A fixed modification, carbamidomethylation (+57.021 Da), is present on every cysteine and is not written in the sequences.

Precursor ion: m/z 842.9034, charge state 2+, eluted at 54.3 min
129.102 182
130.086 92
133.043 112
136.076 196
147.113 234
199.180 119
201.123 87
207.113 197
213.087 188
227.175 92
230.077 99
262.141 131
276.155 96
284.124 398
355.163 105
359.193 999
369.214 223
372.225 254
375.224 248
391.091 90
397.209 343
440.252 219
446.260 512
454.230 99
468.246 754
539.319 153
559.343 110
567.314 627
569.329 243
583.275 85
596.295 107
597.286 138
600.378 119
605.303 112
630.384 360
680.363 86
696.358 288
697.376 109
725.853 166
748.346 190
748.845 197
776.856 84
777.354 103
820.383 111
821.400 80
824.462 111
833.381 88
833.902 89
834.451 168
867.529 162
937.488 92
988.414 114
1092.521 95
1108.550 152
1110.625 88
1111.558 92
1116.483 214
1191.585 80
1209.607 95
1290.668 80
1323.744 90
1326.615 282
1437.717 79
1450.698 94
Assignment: AYCDDLIHQPIPDK
Conf.: near certain, 99%
Also possible: none in contention
Theoretical neutral mass: 1683.7927 Da
Precursor error: -0.2 ppm
Matched intensity: 32%
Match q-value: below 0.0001
Residues whose order the peaks leave open: A1-Y2, D4-I7, P10-I11
Peaks accounted for:
129.102 182 y1-H2O+
130.086 92 y1-NH3+
133.043 112 immonium C(cam)
136.076 196 immonium Y
147.113 234 y1+
199.180 119 none
201.123 87 none
207.113 197 a2+
213.087 188 none
227.175 92 none
230.077 99 none
262.141 131 y2+
276.155 96 none
284.124 398 none
355.163 105 none
359.193 999 y3+
369.214 223 none
372.225 254 none
375.224 248 none
391.091 90 int CDD
397.209 343 none
440.252 219 none
446.260 512 none
454.230 99 none
468.246 754 none
539.319 153 none
559.343 110 none
567.314 627 none
569.329 243 y5+
583.275 85 none
596.295 107 none
597.286 138 none
600.378 119 none
605.303 112 none
630.384 360 none
680.363 86 y6-NH3+
696.358 288 none
697.376 109 none
725.853 166 y12++
748.346 190 none
748.845 197 none
776.856 84 none
777.354 103 none
820.383 111 none
821.400 80 none
824.462 111 none
833.381 88 none
833.902 89 p-H2O++
834.451 168 y7+
867.529 162 none
937.488 92 none
988.414 114 b8+
1092.521 95 none
1108.550 152 none
1110.625 88 none
1111.558 92 none
1116.483 214 b9+
1191.585 80 none
1209.607 95 none
1290.668 80 y11+
1323.744 90 none
1326.615 282 b11+
1437.717 79 none
1450.698 94 y12+

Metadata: The sample analysed here came from Methylocystis hydrogenophila. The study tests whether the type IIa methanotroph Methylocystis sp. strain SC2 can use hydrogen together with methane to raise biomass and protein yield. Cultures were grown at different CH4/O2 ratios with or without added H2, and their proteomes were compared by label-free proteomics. Proteins were digested with trypsin. The mass spectrometer used for acquisition was Q Exactive.